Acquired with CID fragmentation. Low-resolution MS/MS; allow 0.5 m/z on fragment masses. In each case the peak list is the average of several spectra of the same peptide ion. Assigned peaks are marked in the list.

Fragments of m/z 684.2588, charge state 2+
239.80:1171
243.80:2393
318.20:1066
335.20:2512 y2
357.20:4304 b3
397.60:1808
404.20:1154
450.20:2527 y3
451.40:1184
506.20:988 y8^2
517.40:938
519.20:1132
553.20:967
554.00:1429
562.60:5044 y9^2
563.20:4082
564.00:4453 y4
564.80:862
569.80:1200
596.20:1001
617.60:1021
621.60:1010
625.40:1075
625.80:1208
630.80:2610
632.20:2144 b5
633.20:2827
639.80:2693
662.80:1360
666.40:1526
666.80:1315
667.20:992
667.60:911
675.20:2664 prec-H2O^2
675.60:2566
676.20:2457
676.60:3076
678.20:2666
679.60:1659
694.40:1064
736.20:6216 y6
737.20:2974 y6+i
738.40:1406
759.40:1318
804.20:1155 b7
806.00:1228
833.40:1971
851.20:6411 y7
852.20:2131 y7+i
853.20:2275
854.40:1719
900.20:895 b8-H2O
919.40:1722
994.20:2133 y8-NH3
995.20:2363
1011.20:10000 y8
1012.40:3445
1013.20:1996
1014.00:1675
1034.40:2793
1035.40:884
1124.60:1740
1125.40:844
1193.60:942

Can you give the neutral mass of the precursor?
With 1.00728 as the proton mass, (m/z − 1.00728) × 2 = 1366.503 Da.

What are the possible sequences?
- GWIC(cam)DGDNDC(cam)R: 99%